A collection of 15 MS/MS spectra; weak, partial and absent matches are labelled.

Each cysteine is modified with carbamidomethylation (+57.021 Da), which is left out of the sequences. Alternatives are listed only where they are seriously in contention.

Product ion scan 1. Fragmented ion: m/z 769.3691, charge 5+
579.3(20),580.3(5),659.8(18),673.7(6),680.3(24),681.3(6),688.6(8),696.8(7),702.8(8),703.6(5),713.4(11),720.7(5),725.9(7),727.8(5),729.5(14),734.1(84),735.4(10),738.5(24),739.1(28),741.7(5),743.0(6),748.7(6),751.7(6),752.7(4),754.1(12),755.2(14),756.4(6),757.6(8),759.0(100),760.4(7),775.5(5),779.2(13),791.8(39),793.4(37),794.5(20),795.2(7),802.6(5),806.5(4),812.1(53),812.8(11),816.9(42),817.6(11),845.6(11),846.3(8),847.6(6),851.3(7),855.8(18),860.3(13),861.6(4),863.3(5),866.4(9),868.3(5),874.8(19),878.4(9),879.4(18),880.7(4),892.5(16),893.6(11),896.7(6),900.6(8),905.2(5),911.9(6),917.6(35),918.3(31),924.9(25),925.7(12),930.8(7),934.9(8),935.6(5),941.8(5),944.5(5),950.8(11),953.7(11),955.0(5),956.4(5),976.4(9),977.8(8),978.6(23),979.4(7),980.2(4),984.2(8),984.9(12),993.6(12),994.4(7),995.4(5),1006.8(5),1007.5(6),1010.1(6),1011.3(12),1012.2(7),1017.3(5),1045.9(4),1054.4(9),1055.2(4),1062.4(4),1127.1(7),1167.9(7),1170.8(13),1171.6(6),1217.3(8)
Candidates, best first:
* GDHVIFVHCPEYHTVVQSPMVMADVTVLTDMWK selected as M+1 (0.95)
Fragment ions:
579.3 → y4
680.3 → y5
793.4 → y6
892.5 → y7
993.6 → y8
755.2 → y13++
812.1 → b21+++
879.4 → b23+++
917.6 → b24+++
950.8 → b25+++
976.4 → y17++ or y8-NH3
580.3 → y4 isotope
681.3 → y5 isotope
794.5 → y6 isotope
893.6 → y7 isotope
994.4 → y8 isotope

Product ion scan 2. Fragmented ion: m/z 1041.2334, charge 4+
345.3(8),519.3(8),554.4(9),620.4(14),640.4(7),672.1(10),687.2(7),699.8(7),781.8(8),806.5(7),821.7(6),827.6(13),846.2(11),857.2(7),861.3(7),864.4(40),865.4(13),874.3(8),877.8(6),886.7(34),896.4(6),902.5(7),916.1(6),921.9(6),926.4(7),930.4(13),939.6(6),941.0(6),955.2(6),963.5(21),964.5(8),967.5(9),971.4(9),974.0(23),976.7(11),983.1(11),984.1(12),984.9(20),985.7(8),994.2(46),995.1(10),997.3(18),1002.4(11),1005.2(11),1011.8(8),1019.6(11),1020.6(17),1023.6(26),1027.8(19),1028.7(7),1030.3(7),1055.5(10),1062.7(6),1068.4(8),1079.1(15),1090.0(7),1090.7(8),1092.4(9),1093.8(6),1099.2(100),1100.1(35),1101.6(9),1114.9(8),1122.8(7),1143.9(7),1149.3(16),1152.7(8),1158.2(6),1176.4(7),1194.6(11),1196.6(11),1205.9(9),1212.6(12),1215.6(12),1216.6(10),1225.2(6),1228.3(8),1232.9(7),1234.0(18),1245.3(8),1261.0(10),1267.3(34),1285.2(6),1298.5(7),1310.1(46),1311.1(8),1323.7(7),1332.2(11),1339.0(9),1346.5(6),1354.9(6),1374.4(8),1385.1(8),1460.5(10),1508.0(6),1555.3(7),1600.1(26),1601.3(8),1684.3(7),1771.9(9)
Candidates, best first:
* FKTPEN(+0.98)PAGLGGEVSSTVSQPIPEESEDEGEVDETGVESK (0.35)
* FKTPENPAGLGGEVSSTVSQPIPEESEDEGEVDETGVESK selected as M+1 (0.25)
* FKTPENPAGLGGEVSSTVSQ(+0.98)PIPEESEDEGEVDETGVESK (0.10)
* another sequence or form (0.30)
Fragment ions (best match):
519.3 → y5
620.4 → y6
864.4 → y8
963.5 → y9
1092.4 → y10
1149.3 → y11
983.1 → y18++
1245.3 → y23++
699.8 → b14++
930.4 → b19++
994.2 → b20++
1099.2 → b22++
1212.6 → b24++
1385.1 → b27++
1600.1 → b31++
1079.1 → y20-H2O++
926.4 → b9-NH3
1090.7 → b22-H2O++
886.7 → b8 or b18++
1339.0 → y25++ or y39+++
865.4 → y8 isotope
964.5 → y9 isotope

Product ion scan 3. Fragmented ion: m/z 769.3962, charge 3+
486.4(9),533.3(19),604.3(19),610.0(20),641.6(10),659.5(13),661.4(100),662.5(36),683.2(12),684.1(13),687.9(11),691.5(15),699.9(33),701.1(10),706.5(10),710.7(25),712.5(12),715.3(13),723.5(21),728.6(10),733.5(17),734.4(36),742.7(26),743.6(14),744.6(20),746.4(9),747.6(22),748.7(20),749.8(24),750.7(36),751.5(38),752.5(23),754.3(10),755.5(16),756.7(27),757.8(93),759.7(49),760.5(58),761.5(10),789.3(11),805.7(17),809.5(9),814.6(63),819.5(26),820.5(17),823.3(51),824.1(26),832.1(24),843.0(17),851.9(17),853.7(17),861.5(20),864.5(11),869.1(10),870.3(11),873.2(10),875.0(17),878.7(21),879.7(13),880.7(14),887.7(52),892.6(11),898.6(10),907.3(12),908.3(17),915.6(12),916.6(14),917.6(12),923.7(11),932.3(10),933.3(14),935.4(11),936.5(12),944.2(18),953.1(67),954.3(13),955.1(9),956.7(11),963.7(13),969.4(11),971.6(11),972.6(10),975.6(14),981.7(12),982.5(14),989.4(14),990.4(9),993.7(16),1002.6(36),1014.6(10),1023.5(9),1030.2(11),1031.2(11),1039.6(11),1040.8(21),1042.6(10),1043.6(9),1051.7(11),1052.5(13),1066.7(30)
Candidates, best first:
* FVDLSN(+0.98)KIQGDVQTVGAMVQR (0.45)
* FVDLSNKIQ(+0.98)GDVQTVGAMVQR (0.45)
Too few site-determining ions to place the modification firmly.
Fragment ions (best match):
533.3 → y4
604.3 → y5
661.4 → y6
760.5 → y7
861.5 → y8
989.4 → y9
751.5 → y14++
873.2 → y16++
916.6 → y17++
610.0 → b11++
723.5 → b13++
823.3 → b15++
887.7 → b17++
953.1 → b18++
1002.6 → b19++
1066.7 → b20++
814.6 → b15-H2O++
662.5 → y6 isotope
761.5 → y7 isotope
990.4 → y9 isotope

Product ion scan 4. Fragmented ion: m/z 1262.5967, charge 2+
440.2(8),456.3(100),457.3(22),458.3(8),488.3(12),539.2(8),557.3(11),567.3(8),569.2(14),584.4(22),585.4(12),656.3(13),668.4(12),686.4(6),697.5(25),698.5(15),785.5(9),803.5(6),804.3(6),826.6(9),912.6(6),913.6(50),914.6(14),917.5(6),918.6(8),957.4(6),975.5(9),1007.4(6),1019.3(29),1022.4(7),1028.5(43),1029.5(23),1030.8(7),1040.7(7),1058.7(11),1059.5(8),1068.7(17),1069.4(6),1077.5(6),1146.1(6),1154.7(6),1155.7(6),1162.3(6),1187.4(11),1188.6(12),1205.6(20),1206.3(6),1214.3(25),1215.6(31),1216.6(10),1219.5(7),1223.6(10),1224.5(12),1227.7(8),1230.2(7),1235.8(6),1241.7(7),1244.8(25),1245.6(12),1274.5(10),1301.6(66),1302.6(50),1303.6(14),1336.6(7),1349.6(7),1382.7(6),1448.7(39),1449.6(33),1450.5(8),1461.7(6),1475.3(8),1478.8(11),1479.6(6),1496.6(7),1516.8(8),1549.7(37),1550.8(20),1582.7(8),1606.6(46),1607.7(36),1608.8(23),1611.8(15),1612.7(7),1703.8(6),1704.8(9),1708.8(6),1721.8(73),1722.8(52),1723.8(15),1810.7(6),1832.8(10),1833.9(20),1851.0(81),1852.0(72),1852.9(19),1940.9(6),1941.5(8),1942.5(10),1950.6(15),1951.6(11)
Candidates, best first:
* SDSVVSVEN(+0.98)GTFSWDSELQPALR (0.65)
* another sequence or form (0.35)
Fragment ions:
456.3 → y4
584.4 → y5
697.5 → y6
826.6 → y7
913.6 → y8
1028.5 → y9
1301.6 → y11
1448.7 → y12
1549.7 → y13
1606.6 → y14
1721.8 → y15
1851.0 → y16
1019.3 → y18++
1068.7 → y19++
488.3 → b5
803.5 → b8
1223.6 → b12
1496.6 → b14
1611.8 → b15
1940.9 → b18
567.3 → y5-NH3
1703.8 → y15-H2O
1704.8 → y15-NH3
1832.8 → y16-H2O
1833.9 → y16-NH3
557.3 → b6-H2O
656.3 → b7-H2O
785.5 → b8-H2O
957.4 → b10-H2O
1205.6 → b12-H2O
1810.7 → b17-NH3
975.5 → b10 or y17++
457.3 → y4 isotope
914.6 → y8 isotope
1029.5 → y9 isotope
1302.6 → y11 isotope
1449.6 → y12 isotope
1550.8 → y13 isotope
1607.7 → y14 isotope
1612.7 → b15 isotope
1722.8 → y15 isotope
1852.0 → y16 isotope

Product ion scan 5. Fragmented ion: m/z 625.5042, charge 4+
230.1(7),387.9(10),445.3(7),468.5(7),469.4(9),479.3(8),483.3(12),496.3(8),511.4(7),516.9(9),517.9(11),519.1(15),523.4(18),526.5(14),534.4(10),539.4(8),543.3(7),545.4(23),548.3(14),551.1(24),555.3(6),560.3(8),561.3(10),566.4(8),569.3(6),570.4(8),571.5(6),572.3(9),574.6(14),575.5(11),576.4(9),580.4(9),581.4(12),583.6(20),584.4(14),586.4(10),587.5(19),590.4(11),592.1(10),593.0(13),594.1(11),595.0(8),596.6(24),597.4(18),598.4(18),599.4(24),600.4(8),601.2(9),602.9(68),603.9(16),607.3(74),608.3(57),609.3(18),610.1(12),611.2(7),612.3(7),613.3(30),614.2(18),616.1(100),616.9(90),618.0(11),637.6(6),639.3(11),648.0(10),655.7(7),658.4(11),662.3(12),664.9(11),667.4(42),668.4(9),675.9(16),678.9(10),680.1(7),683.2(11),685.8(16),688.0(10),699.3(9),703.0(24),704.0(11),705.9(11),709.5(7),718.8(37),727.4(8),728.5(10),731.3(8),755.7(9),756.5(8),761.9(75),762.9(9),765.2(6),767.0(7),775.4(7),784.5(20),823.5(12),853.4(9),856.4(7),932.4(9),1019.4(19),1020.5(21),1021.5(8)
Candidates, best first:
* DTEEDRGEYAEN(+0.98)GEEPGDDKSR (0.95)
Precursor error: -3.1 ppm
Fragment ions:
602.9 → y11++
667.4 → y12++
703.0 → y13++
784.5 → y14++
718.8 → y19+++
761.9 → y20+++
932.4 → b8
548.3 → b9++
705.9 → b12++

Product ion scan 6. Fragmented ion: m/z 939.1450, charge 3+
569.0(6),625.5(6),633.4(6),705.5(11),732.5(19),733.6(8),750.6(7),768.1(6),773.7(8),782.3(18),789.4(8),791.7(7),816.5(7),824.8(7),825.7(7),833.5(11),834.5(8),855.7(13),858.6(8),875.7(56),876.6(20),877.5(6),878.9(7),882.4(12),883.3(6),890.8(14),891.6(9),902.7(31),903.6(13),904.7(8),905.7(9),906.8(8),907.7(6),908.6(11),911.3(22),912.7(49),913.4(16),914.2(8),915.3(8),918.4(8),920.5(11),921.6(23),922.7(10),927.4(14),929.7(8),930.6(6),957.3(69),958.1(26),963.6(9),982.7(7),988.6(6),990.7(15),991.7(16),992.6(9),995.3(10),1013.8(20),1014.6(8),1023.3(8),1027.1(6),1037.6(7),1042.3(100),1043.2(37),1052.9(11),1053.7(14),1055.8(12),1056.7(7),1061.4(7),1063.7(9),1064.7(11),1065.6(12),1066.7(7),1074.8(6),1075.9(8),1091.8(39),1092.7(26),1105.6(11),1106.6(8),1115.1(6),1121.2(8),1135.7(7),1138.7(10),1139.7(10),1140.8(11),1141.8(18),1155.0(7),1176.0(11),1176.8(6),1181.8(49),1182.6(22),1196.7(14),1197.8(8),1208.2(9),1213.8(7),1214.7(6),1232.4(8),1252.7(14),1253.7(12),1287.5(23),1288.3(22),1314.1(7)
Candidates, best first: no confident match

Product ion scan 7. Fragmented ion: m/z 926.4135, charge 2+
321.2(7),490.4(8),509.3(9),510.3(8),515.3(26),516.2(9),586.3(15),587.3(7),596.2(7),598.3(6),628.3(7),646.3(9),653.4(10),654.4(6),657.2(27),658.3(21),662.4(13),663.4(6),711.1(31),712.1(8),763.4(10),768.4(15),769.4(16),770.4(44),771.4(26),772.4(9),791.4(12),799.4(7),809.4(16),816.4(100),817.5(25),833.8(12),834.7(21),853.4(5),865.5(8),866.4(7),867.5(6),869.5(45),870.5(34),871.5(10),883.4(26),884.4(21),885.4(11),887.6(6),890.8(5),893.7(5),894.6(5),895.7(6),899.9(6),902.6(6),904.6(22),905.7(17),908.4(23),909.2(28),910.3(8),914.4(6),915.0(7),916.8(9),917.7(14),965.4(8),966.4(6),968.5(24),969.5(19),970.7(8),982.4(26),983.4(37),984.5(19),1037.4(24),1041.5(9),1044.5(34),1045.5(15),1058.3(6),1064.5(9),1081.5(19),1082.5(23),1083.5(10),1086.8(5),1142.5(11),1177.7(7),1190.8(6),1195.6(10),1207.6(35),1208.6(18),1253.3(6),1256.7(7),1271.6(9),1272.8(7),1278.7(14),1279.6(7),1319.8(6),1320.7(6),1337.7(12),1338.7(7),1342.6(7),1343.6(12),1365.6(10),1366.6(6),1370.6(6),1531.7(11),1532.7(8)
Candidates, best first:
* GDEDVAALVIDN(+0.98)GSGMCK (0.55)
* another sequence or form (0.45)
Fragment ions:
869.5 → y8
982.4 → y9
1081.5 → y10
516.2 → b5
658.3 → b7
771.4 → b8
983.4 → b10
1064.5 → y10-NH3
1195.6 → b12-H2O
917.7 → prec-H2O++
772.4 → b8 isotope
984.5 → b10 isotope

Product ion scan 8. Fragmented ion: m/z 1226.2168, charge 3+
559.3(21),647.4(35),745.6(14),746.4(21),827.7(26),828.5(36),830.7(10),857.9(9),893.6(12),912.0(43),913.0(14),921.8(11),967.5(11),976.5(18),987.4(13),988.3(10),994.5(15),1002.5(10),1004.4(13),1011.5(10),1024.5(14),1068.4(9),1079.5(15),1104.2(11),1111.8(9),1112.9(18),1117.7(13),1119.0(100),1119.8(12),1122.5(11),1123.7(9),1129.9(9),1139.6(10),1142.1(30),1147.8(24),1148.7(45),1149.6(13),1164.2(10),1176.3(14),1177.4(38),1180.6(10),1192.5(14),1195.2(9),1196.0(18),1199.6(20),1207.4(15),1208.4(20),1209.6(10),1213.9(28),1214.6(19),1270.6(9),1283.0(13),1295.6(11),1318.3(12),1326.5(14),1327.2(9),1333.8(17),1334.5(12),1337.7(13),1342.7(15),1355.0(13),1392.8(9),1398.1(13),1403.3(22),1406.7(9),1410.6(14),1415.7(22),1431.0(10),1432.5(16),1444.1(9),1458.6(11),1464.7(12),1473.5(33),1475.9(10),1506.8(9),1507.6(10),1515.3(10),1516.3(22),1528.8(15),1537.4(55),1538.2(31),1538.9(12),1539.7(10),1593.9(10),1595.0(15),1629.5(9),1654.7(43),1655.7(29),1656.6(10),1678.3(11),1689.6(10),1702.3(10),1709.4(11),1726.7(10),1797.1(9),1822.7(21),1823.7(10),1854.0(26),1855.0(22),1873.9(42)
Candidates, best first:
* SFSPAIENFQQMSKEEPAPEECDMFVSINGEK selected as M+1 (0.60)
* SFSPAIEN(+0.98)FQQMSKEEPAPEECDMFVSINGEK (0.20)
* another sequence or form (0.20)
The 1 Da shift has two readings: isotope or deamidation.
Fragment ions (best match):
647.4 → y6
746.4 → y7
893.6 → y8
1024.5 → y9
1139.6 → y10
1654.7 → y14
1822.7 → y16
912.0 → y16++
1148.7 → y20++
1213.9 → y21++
1415.7 → y24++
1537.4 → y26++
1593.9 → y27++
1629.5 → y28++
1119.0 → y29+++
1854.0 → b16
1011.5 → b18++
1326.5 → b23++
1515.3 → b26++
1655.7 → y14 isotope
1823.7 → y16 isotope
1855.0 → b16 isotope

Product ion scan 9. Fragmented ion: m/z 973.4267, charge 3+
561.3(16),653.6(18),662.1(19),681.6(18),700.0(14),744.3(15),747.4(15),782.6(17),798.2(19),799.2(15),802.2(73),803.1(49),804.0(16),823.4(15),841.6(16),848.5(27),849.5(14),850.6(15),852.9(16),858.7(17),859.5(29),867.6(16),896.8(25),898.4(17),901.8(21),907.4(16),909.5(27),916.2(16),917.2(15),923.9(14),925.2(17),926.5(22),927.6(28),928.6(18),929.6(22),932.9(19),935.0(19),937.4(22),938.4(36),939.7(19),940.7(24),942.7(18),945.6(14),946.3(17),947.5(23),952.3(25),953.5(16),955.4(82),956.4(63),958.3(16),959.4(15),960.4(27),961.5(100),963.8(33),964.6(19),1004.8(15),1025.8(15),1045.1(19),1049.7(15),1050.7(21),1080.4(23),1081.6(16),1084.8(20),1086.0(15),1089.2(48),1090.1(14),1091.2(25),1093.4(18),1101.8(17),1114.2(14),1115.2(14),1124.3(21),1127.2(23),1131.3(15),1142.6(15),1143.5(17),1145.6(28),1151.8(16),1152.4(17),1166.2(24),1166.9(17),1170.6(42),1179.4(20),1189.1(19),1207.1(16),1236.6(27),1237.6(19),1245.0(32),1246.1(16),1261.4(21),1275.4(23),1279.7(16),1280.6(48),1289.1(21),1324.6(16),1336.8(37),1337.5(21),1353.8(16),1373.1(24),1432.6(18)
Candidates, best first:
* IVEADTSDDQTN(+0.98)AAYSGSDETWMALAR (0.50)
* IVEADTSDDQ(+0.98)TNAAYSGSDETWMALAR (0.25)
* another sequence or form (0.25)
Too few site-determining ions to place the modification firmly.
Fragment ions (best match):
561.3 → y5
747.4 → y6
848.5 → y7
1236.6 → y11
1145.6 → y21++
1289.1 → y24++
1353.8 → y25++
946.3 → b9
681.6 → b13++
1432.6 → b14
1245.0 → b23++
1280.6 → b24++
1336.8 → b25++
1170.6 → b22-H2O++
1179.4 → y10 or b22++
849.5 → y7 isotope
1237.6 → y11 isotope

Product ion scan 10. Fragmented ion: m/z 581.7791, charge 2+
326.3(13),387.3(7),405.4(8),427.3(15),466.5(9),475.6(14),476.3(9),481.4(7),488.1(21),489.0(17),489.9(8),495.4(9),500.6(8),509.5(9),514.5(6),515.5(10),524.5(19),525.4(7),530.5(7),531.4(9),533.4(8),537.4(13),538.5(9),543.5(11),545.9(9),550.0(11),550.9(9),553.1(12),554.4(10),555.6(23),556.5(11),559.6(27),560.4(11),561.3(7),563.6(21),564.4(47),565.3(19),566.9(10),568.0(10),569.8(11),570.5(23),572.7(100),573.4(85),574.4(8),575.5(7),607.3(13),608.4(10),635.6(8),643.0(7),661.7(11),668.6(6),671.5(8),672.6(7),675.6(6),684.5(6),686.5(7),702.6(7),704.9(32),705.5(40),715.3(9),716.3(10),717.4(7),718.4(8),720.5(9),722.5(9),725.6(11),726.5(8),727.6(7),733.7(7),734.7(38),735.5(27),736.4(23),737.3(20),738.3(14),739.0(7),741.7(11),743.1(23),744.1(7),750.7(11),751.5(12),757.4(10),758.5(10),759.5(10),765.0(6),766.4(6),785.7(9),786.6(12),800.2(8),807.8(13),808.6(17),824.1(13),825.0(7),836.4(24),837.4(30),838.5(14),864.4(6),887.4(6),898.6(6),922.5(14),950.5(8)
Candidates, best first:
* DPLTQMAEEK selected as M+1 (0.99)
Fragment ions:
405.4 → y3
476.3 → y4
607.3 → y5
836.4 → y7
326.3 → b3
427.3 → b4
686.5 → b6
757.4 → b7
387.3 → y3-H2O
537.4 → b5-H2O
572.7 → prec-H2O++

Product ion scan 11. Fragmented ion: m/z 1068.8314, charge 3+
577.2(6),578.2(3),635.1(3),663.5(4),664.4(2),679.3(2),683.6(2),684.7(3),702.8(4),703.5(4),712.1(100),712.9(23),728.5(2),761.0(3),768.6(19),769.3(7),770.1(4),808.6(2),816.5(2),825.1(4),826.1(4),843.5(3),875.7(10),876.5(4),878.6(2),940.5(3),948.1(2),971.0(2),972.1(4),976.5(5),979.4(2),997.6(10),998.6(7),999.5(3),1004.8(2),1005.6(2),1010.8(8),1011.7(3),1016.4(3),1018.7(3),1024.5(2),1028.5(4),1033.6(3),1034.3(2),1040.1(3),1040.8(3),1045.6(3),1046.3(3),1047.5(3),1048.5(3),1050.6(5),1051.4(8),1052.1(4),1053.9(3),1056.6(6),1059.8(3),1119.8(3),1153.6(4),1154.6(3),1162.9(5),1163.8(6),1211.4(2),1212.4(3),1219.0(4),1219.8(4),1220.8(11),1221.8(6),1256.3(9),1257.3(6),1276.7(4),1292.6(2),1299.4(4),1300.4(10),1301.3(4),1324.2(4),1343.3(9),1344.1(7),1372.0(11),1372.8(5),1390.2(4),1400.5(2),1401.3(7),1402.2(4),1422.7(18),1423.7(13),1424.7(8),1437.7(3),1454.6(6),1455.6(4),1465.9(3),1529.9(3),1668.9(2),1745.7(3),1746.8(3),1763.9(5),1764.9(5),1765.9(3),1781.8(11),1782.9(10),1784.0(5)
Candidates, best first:
* ESNTACELAKTAFDEAIAQLDAGKEDDYK selected as M+1 (0.45)
* another sequence or form (0.55)
Fragment ions:
1153.6 → y10
1050.6 → y19++
976.5 → b9
712.1 → b13++
1154.6 → y10 isotope

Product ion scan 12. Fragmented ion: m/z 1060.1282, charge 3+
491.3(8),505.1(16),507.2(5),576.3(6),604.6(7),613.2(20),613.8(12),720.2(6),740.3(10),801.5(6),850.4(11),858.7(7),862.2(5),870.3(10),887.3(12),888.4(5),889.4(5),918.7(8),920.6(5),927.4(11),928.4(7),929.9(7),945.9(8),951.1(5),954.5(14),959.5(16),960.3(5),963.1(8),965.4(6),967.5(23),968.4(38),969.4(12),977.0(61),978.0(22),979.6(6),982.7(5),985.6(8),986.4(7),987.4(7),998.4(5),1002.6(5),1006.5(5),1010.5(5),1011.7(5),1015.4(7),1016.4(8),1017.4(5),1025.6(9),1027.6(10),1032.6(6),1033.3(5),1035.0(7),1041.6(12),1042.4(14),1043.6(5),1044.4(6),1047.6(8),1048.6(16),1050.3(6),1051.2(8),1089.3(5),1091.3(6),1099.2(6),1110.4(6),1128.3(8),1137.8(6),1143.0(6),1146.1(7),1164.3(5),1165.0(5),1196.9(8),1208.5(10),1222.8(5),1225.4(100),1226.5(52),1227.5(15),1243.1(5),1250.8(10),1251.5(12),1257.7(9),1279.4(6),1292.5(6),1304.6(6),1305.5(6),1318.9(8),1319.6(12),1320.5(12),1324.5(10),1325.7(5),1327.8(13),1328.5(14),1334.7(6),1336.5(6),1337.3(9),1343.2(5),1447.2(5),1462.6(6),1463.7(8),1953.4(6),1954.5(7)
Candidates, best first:
* YSQKDDLDYNGYNYNVPLQM(+15.99)YDNNSK selected as M+1 (0.70)
* YSQKDDLDYN(+0.98)GYNYNVPLQM(+15.99)YDNNSK (0.05)
* YSQKDDLDYNGYNYNVPLQ(+0.98)M(+15.99)YDNNSK (0.05)
* another sequence or form (0.20)
Fragment ions (best match):
740.3 → y6
887.3 → y7
1015.4 → y8
1225.4 → y10
1324.5 → y11
801.5 → y13++
858.7 → y14++
968.4 → y16++
507.2 → b4
850.4 → b7
965.4 → b8
1462.6 → b12
927.4 → b15++
977.0 → b16++
1146.1 → b19++
998.4 → y8-NH3
1208.5 → y10-NH3
959.5 → y16-H2O++
1463.7 → b24-H2O++
870.3 → b14++ or y7-NH3
1016.4 → b17-H2O++ or y17-H2O++
1025.6 → y17++ or b17++
1128.3 → y9 or b9
888.4 → y7 isotope
1226.5 → y10 isotope
1325.7 → y11 isotope

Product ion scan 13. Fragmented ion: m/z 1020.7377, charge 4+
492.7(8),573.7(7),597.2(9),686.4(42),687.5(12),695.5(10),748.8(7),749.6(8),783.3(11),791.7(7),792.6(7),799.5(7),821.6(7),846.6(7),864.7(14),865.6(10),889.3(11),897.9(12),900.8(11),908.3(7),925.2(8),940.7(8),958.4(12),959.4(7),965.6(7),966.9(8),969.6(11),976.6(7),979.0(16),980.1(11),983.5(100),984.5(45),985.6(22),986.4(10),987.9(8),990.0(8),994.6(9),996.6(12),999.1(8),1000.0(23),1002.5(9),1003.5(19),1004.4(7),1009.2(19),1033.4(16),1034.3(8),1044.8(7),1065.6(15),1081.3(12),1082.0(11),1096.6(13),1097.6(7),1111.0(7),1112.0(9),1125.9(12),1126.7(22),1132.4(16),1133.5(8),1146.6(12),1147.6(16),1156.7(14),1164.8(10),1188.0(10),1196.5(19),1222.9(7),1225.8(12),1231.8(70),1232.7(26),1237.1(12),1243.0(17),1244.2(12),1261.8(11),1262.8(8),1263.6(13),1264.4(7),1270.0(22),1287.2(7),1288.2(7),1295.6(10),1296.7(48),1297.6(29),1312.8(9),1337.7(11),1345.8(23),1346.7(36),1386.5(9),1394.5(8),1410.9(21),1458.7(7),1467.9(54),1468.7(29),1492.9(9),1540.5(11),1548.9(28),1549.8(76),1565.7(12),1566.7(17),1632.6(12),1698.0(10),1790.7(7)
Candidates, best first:
* LAGILEPNDGTCHLN(+0.98)GDGYYTEAEVQDYPSIGQIIQK (0.45)
* LAGILEPN(+0.98)DGTCHLNGDGYYTEAEVQDYPSIGQIIQK (0.30)
* another sequence or form (0.25)
Too few site-determining ions to place the modification firmly.
Fragment ions (best match):
686.4 → y6
799.5 → y7
983.5 → y9
1146.6 → y10
1261.8 → y11
695.5 → y12++
1295.6 → y23++
597.2 → b6
1000.0 → b19++
1082.0 → b20++
1196.5 → b22++
1231.8 → b23++
1296.7 → b24++
1467.9 → b27++
1698.0 → b31++
965.6 → y9-H2O
1222.9 → b23-H2O++
1458.7 → b27-H2O++
687.5 → y6 isotope
984.5 → y9 isotope
1262.8 → y11 isotope

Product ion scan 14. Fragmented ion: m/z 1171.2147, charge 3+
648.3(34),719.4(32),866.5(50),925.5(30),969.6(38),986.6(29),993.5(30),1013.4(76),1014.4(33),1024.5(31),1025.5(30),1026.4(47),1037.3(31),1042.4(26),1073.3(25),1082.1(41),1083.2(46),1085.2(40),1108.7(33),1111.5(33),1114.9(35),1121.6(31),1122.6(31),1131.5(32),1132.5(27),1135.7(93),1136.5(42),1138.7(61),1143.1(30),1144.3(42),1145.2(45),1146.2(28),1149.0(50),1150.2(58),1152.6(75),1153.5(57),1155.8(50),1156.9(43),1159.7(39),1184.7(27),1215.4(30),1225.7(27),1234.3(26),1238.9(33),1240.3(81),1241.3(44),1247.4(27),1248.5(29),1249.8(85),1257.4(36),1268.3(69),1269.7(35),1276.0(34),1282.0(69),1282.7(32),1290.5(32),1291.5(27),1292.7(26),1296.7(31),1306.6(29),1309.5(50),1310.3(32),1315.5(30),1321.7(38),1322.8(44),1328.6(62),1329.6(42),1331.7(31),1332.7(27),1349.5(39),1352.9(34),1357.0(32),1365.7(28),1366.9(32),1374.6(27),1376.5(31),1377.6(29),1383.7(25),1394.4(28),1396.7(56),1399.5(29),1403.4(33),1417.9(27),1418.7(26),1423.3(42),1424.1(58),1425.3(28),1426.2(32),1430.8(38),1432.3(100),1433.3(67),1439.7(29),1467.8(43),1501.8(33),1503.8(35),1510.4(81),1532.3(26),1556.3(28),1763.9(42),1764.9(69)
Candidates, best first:
* DEGDEAALEVMDDTHLVQTISDIFFAGVDTTR selected as M+1 (0.50)
* another sequence or form (0.50)
Fragment ions:
648.3 → y6
719.4 → y7
866.5 → y8
1013.4 → y9
1328.6 → y12
1135.7 → b21++
1249.8 → b23++
1396.7 → b25++
1432.3 → b26++
1510.4 → b28++
1247.4 → a12
1014.4 → y9 isotope
1329.6 → y12 isotope

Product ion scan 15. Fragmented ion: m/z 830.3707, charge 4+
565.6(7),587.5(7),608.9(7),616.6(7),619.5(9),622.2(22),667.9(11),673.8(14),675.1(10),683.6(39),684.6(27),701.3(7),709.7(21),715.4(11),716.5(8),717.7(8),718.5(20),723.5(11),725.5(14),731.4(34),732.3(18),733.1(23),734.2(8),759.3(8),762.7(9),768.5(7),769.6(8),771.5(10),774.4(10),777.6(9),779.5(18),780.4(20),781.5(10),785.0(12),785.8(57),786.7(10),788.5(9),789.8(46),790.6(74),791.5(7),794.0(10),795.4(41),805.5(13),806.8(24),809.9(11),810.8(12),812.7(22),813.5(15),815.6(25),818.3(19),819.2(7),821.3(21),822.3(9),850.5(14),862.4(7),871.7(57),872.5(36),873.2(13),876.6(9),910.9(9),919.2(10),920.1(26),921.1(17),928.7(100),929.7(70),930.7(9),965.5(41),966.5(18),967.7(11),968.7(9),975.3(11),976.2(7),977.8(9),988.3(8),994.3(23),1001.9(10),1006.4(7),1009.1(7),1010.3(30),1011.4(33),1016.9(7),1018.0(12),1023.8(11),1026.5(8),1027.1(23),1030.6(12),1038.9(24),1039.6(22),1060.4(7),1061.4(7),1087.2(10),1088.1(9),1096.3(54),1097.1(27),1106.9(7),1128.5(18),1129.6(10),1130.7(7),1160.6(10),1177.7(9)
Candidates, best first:
* YSQKDDLDYN(+0.98)GYNYNVPLQMYDNNSKR (0.30)
* YSQKDDLDYNGYNYNVPLQMYDNN(+0.98)SKR (0.15)
* YSQKDDLDYNGYNYNVPLQMYDN(+0.98)NSKR (0.15)
* YSQKDDLDYNGYN(+0.98)YNVPLQMYDNNSKR (0.15)
* another sequence or form (0.25)
Too few site-determining ions to place the modification firmly.
Fragment ions (best match):
733.1 → y6
1027.1 → y8
789.8 → y13++
871.7 → y14++
928.7 → y15++
1010.3 → y16++
1096.3 → y18++
1009.1 → y8-H2O
622.2 → b10++ or b5
734.2 → y6 isotope

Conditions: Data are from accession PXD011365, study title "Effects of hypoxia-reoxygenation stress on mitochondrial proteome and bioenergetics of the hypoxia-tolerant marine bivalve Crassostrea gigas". Species of origin: Magallana gigas. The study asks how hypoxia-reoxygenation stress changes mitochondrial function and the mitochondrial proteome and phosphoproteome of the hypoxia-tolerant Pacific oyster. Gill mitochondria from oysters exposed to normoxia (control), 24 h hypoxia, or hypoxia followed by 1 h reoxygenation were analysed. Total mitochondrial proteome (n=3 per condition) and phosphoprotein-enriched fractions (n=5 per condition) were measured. Digestion enzyme: trypsin. MS2 resolution: low (0.5 m/z tolerance).